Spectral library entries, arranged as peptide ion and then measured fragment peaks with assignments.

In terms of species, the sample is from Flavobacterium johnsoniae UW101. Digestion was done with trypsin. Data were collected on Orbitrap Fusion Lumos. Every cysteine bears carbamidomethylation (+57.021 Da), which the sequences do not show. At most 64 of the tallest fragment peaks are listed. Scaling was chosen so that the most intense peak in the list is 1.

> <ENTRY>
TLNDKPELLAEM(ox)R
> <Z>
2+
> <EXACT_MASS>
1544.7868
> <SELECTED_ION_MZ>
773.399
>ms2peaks
136.08, 0.049
147.11, 0.039
175.12, 0.028 (y1)
187.14, 0.264 (a2)
215.14, 0.162 (b2)
226.12, 0.079
230.08, 0.053
244.13, 0.082
254.11, 0.025
258.16, 0.062 (y2-CH4SO)
259.07, 0.026
261.16, 0.172
265.08, 0.097
277.08, 0.051
293.08, 0.091
322.15, 0.053 (y2)
323.13, 0.092
329.18, 0.034 (b3)
340.16, 0.031
341.14, 0.083
358.17, 0.090 (NDK internal)
376.12, 0.059
376.18, 0.101
405.14, 0.037
422.10, 0.024
440.11, 0.116
444.21, 0.086 (b4)
458.23, 0.035 (y4-CH4SO)
519.80, 0.037 (y9-CH4SO++)
522.23, 0.047 (y4)
539.24, 0.136
551.80, 0.051 (y9++)
569.16, 0.042
571.32, 0.031 (y5-CH4SO)
633.22, 0.026
634.33, 0.057 (y11-CH4SO++)
635.32, 0.035 (y5)
666.33, 0.053 (y11++)
684.40, 0.042 (y6-CH4SO)
697.21, 0.029
702.31, 0.103
732.89, 0.035
741.40, 0.239 (parent-CH4SO++)
748.40, 0.031 (y6)
764.89, 0.022 (parent-NH3++)
780.28, 0.025
813.44, 0.036 (y7-CH4SO)
844.28, 0.021
849.37, 0.100
877.44, 0.030 (y7)
883.48, 0.022
893.47, 0.023 (b8-H2O)
910.50, 1.000 (y8-CH4SO)
960.41, 0.040
974.49, 0.639 (y8)
977.43, 0.032
1038.59, 0.080 (y9-CH4SO)
1102.59, 0.051 (y9)
1106.47, 0.038
1153.61, 0.053 (y10-CH4SO)
1189.51, 0.022
1217.61, 0.042 (y10)
1267.66, 0.070 (y11-CH4SO)
1331.66, 0.043 (y11)
Reliability: 99%

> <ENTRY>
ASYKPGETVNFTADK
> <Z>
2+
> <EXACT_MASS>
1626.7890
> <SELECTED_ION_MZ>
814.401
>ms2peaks
136.08, 0.299 (Y immonium)
147.11, 0.057 (y1)
218.15, 0.012
223.11, 0.013
226.12, 0.013
244.13, 0.012 (y2-H2O)
247.14, 0.023
262.14, 0.058 (y2)
275.14, 0.022
284.12, 0.037 (PGE internal)
292.17, 0.245 (YK internal)
304.13, 0.098 (b3-H2O)
315.17, 0.014 (y3-H2O)
333.18, 0.053 (y3)
367.16, 0.024
379.20, 0.023 (SYK internal)
385.17, 0.031 (PGET internal)
432.22, 0.013 (b4-H2O)
434.23, 0.050 (y4)
450.23, 0.016 (b4)
466.23, 0.031
484.24, 0.024 (PGETV internal)
547.29, 0.021 (b5)
581.25, 0.016
581.29, 0.042 (y5)
589.79, 0.023 (y11++)
598.29, 0.038 (PGETVN internal)
645.33, 0.012 (y12-NH3++)
653.84, 0.040 (y12++)
654.34, 0.049 (y12++ iso1)
678.31, 0.013 (y6-NH3)
695.34, 0.110 (y6)
717.36, 0.018
727.34, 0.016
728.33, 0.019
745.35, 0.049
783.36, 0.012
794.40, 0.034 (y7)
805.39, 0.014 (parent-H2O++)
828.39, 0.022
829.38, 0.023
834.40, 0.012 (b8)
846.40, 0.018
891.41, 0.012
895.45, 0.046 (y8)
899.43, 0.025
917.44, 0.024
933.47, 0.017 (b9)
1014.46, 0.012
1024.49, 0.029 (y9)
1032.46, 0.090
1038.48, 0.015
1047.51, 0.027 (b10)
1050.47, 0.018
1081.52, 0.096 (y10)
1134.54, 0.016
1139.52, 0.019
1143.54, 0.015
1160.56, 0.094 (y11-H2O)
1161.55, 0.099 (y11-H2O iso1)
1178.57, 1.000 (y11)
1194.58, 0.013 (b11)
1306.66, 0.036 (y12)
1481.69, 0.016 (b14)
Reliability: 99%

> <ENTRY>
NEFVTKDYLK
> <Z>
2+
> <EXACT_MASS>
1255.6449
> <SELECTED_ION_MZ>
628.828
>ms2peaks
120.08, 0.466 (F immonium)
129.10, 0.627 (y1-H2O)
130.09, 0.261 (y1-NH3)
136.08, 0.075 (Y immonium)
147.11, 0.511 (y1)
173.13, 0.053 (VT-CO internal)
178.21, 0.051
181.06, 0.115
185.06, 0.093
198.09, 0.049
199.07, 0.212
201.12, 0.044 (VT internal)
216.10, 0.750 (a2)
219.15, 0.193 (FV-CO internal)
226.08, 0.391 (b2-H2O)
227.07, 0.059 (b2-NH3)
230.15, 0.107 (TK internal)
244.09, 1.000 (b2)
247.14, 0.066 (FV internal)
260.20, 0.123 (y2)
277.12, 0.045 (EF internal)
279.10, 0.070 (DY internal)
374.13, 0.074 (b3-NH3)
391.16, 0.767 (b3)
418.93, 0.062
423.26, 0.258 (y3)
444.24, 0.051 (VTKD internal)
480.24, 0.060
486.30, 0.077
490.23, 0.061 (b4)
503.26, 0.059
507.29, 0.207 (y8++)
508.24, 0.071 (TKDY internal)
520.27, 0.096 (y4-H2O)
538.29, 0.322 (y4)
562.80, 0.087 (y9-H2O++)
563.80, 0.047
571.28, 0.050
571.81, 0.091 (y9++)
572.31, 0.094 (y9++ iso1)
577.30, 0.102
589.81, 0.049
591.31, 0.103
593.33, 0.075
607.31, 0.095
620.32, 0.086 (parent-NH3++)
621.32, 0.200
625.60, 0.045
666.38, 0.199 (y5)
720.39, 0.087
726.38, 0.070
749.42, 0.085 (y6-H2O)
754.38, 0.169
767.43, 0.977 (y6)
817.38, 0.059
834.40, 0.156 (b7)
842.47, 0.061
848.49, 0.057
866.50, 0.959 (y7)
868.48, 0.068
997.46, 0.119 (b8)
1013.56, 0.989 (y8)
1070.58, 0.086
1142.60, 0.052 (y9)
Reliability: 99%

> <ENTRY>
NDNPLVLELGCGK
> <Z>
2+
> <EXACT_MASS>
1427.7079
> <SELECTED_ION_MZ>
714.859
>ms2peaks
126.36, 0.059
129.10, 0.240 (y1-H2O)
130.09, 0.084 (y1-NH3)
136.08, 0.157
147.11, 0.182 (y1)
153.07, 0.058
159.78, 0.067
162.36, 0.064
173.54, 0.073
183.15, 0.168 (PL-CO internal)
185.13, 0.105
191.40, 0.078
204.13, 0.144 (y2)
211.14, 0.256 (PL internal)
212.10, 0.153 (NP internal)
213.05, 0.161 (b2-NH3)
230.08, 0.508 (b2)
240.98, 0.078
309.08, 0.086
310.07, 0.115
310.18, 0.187
312.16, 0.100
326.11, 0.085 (b3-H2O)
327.09, 0.145 (b3-NH3)
344.12, 0.239 (b3)
364.16, 0.160 (y3)
369.26, 0.087
421.19, 0.281 (y4)
424.15, 0.110 (b4-NH3)
534.27, 0.437 (y5)
552.34, 0.114 (PLVLE internal)
645.30, 0.119 (y6-H2O)
657.31, 0.116
663.31, 0.346 (y6)
692.38, 0.110
776.40, 1.000 (y7)
875.47, 0.584 (y8)
922.74, 0.111
988.55, 0.167 (y9)
1085.60, 0.721 (y10)
1103.51, 0.117
1168.44, 0.102
1242.01, 0.103
1325.64, 0.151
Reliability: 99%